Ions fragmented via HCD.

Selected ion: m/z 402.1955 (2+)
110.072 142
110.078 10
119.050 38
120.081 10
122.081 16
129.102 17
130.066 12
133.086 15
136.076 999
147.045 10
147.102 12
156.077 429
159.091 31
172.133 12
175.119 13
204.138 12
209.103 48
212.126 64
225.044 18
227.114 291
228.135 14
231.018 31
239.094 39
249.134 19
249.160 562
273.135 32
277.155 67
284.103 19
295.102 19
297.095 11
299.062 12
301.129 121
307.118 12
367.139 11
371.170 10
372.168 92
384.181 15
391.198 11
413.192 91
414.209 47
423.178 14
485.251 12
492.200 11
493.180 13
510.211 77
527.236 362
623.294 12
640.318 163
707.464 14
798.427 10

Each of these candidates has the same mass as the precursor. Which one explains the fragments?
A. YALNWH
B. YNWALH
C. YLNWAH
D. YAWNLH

Answer: C
Match counts for b and y ions: 2 for A, 2 for B, 7 for C and 2 for D.

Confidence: firm, 98%
Matched peaks: 156.077 y1; 227.114 y2; 413.192 y3; 527.236 y4; 640.318 y5; 277.155 b2; 391.198 b3; 209.103 y2-H2O; 510.211 y4-NH3; 623.294 y5-NH3; 249.160 a2; 228.135 LN internal; 273.135 NW-CO internal; 301.129 NW internal; 372.168 NWA internal; 485.251 LNWA internal; 110.072 immonium H; 136.076 immonium Y; 159.091 immonium W